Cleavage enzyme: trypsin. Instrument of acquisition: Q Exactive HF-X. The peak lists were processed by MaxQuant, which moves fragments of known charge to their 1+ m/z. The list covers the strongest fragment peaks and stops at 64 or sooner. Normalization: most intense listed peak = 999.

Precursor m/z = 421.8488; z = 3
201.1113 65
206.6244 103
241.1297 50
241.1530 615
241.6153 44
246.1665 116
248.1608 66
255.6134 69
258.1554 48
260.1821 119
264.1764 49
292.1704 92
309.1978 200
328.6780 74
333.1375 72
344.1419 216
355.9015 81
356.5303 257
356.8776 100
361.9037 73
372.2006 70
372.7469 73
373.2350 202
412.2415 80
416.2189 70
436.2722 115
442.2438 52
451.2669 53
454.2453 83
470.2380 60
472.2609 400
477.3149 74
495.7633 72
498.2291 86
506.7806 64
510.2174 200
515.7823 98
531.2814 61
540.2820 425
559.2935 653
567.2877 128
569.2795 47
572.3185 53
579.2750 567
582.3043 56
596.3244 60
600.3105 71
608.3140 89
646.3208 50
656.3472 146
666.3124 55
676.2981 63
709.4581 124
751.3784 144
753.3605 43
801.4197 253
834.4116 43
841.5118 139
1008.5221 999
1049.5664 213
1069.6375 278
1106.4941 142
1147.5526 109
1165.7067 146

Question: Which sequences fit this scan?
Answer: R(+6.02)T(+79.97)PS(+79.97)PSYQR(+6.02) (prob. 99%)

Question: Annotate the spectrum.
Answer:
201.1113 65 n/a
206.6244 103 n/a
241.1297 50 n/a
241.1530 615 n/a
241.6153 44 n/a
246.1665 116 b2-H3PO4
248.1608 66 n/a
255.6134 69 b4-H3PO4++
258.1554 48 n/a
260.1821 119 n/a
264.1764 49 n/a
292.1704 92 y2-NH3
309.1978 200 y2
328.6780 74 y5++
333.1375 72 n/a
344.1419 216 b2
355.9015 81 n/a
356.5303 257 n/a
356.8776 100 n/a
361.9037 73 n/a
372.2006 70 n/a
372.7469 73 n/a
373.2350 202 n/a
412.2415 80 n/a
416.2189 70 n/a
436.2722 115 n/a
442.2438 52 n/a
451.2669 53 n/a
454.2453 83 n/a
470.2380 60 n/a
472.2609 400 y3
477.3149 74 n/a
495.7633 72 n/a
498.2291 86 n/a
506.7806 64 n/a
510.2174 200 b4-H3PO4
515.7823 98 n/a
531.2814 61 n/a
540.2820 425 n/a
559.2935 653 y4
567.2877 128 n/a
569.2795 47 n/a
572.3185 53 n/a
579.2750 567 n/a
582.3043 56 n/a
596.3244 60 n/a
600.3105 71 n/a
608.3140 89 n/a
646.3208 50 n/a
656.3472 146 y5
666.3124 55 n/a
676.2981 63 n/a
709.4581 124 n/a
751.3784 144 n/a
753.3605 43 n/a
801.4197 253 n/a
834.4116 43 n/a
841.5118 139 n/a
1008.5221 999 n/a
1049.5664 213 n/a
1069.6375 278 n/a
1106.4941 142 n/a
1147.5526 109 n/a
1165.7067 146 n/a

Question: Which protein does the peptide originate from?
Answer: Zinc finger CCCH domain-containing protein 13 (ZC3H13, Q5T200), residues 353 to 361.

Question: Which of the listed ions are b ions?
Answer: b2.